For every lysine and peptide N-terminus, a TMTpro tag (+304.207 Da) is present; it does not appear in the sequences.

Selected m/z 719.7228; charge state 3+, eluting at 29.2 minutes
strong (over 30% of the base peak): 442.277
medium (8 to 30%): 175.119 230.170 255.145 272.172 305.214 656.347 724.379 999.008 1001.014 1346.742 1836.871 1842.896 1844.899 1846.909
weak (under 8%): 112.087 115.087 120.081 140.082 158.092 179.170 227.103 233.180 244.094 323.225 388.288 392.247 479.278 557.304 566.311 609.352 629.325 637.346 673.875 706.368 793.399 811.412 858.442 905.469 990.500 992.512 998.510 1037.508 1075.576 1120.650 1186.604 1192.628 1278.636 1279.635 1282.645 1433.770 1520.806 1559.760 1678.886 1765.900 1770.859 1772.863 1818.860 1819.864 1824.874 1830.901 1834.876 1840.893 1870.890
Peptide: SSSASSPEMKDGLPR (firm, 99%)
Chemical formula: C78[13C]14H155N21[15N]4O31S
Bond coverage: 11 of 14
From protein: Serine/arginine repetitive matrix protein 2 (SRRM2, Q9UQ35)
Residues: 1419-1433
Taxon: Homo sapiens
Fragment ions: imm. R-NH3 (112.087), y(1)-NH3 (158.092), y(1) (175.119), internal PE (227.103), y(2)-NH3 (255.145), y(2) (272.172), tag ion (305.214), b(1) (392.247), y(4) (442.277), b(2) (479.278), y(5) (557.304), b(3) (566.311), a(4) (609.352), b(4) (637.346), y(9)++ (673.875), b(5)-H2O (706.368), b(5) (724.379), b(6)-H2O (793.399), b(6) (811.412), b(11)++ (858.442), internal PEMKD (905.469), b(8) (1037.508), y(7) (1120.650), y(9) (1346.742), y(10) (1433.770), y(11) (1520.806), y(13) (1678.886), y(14) (1765.900)

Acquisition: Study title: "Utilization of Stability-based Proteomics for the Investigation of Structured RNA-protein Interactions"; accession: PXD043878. Sample from Homo sapiens. Sample details: strain: LNCaP; material: nuclear lysate. Digestion: trypsin. The fragmentation method was HCD, and the measurements were made on Orbitrap Exploris 480.